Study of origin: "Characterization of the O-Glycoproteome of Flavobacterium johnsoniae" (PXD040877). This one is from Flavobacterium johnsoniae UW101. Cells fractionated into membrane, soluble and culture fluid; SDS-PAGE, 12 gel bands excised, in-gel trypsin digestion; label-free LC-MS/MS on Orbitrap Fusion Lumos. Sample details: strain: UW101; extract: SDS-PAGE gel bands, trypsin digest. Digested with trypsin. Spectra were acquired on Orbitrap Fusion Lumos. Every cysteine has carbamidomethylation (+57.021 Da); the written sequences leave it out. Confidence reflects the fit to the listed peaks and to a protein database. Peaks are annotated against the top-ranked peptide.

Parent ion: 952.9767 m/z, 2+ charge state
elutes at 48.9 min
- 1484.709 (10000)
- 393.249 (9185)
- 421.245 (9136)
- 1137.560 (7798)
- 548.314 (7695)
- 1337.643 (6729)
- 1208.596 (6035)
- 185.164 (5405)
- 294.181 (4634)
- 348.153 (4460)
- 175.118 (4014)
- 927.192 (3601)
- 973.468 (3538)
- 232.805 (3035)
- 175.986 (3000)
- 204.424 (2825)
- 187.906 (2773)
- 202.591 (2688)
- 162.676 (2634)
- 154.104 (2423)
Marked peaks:
mz,ion
1484.709,y13
393.249,a4
421.245,b4
1137.560,y10
548.314,y5
1337.643,y12
1208.596,y11
294.181,a3
348.153,internal FEA
175.118,y1
973.468,y9-NH3
Shortlist:
1. (pyro)-QPLVFEAFQQADGSTKR (high)
Calculated monoisotopic mass: 1903.9428 Da | Share of listed intensity explained: 72% | Backbone bonds with an ion: 6 of 16 | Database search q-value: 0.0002 | From protein: histidine kinase (Fjoh_3354, A5FEK4)